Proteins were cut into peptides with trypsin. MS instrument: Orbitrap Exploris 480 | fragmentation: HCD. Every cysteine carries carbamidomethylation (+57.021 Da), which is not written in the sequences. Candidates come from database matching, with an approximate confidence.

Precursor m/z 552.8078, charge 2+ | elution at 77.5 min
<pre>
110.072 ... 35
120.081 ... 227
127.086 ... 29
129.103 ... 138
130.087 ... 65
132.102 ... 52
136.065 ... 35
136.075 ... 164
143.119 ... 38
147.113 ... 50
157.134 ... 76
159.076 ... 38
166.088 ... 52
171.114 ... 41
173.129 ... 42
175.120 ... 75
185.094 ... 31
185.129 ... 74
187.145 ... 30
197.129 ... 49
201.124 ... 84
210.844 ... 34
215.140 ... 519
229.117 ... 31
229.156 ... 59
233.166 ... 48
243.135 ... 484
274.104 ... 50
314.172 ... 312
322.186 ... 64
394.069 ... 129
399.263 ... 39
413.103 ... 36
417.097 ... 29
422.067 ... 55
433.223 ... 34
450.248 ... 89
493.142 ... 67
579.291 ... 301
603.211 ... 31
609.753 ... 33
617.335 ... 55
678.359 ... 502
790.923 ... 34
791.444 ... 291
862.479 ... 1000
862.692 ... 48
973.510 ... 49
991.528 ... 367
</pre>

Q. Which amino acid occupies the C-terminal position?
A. R, that is, arginine.

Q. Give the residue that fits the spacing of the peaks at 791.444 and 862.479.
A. Here the gap is 71.035, a match for alanine (A) with its residue mass of 71.037.

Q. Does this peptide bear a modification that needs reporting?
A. The answer is no.

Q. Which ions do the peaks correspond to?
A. imm(F) (120.081), int. AL-CO (157.134), y1 (175.120), int. AL (185.129), int. VE-CO (201.124), a2 (215.140), int. VE (229.117), b2 (243.135), b3 (314.172), y2 (322.186), y3-NH3 (433.223), y3 (450.248), y4 (579.291), y5 (678.359), y6 (791.444), y7 (862.479), y8-H2O (973.510), y8 (991.528)

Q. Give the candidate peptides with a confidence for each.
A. IEALVEQFR (high, 99%)

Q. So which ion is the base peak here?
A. m/z 862.479 is y7: the last 7 residues (ALVEQFR), charge 1+.

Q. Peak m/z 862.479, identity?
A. At m/z 862.479: y7, corresponding to the last 7 residues (ALVEQFR), charge 1+.

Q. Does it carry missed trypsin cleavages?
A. There are none.

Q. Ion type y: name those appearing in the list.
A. y1, y2, y3, y4, y5, y6, y7 and y8.